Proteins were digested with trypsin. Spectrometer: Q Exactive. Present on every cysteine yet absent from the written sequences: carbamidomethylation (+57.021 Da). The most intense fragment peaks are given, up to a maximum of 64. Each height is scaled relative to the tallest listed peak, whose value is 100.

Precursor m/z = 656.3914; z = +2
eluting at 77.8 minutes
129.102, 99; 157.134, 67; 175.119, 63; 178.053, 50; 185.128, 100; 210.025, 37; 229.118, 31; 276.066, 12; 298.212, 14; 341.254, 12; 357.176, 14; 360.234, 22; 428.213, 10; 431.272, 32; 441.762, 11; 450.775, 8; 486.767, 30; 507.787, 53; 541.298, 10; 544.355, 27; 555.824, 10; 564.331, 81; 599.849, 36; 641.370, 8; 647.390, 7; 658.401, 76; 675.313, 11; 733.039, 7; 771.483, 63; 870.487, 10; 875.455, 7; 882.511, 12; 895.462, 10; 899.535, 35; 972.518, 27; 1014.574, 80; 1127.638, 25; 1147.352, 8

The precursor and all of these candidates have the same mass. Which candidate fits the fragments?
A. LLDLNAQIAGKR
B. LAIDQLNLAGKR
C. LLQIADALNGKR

(B)
Ion types: b and y; matched: 5 for A, 14 for B and 4 for C.

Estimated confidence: 0.99
Labelled peaks:
175.119,y1
360.234,y3
431.272,y4
544.355,y5
658.401,y6
771.483,y7
899.535,y8
1014.574,y9
507.787,y9^2
564.331,y10^2
599.849,y11^2
185.128,b2
298.212,b3
541.298,b5
641.370,y6-NH3
882.511,y8-NH3
441.762,y8-NH3^2
157.134,a2
647.390,p-H2O^2
229.118,int. ID
357.176,int. IDQ
428.213,int. AIDQ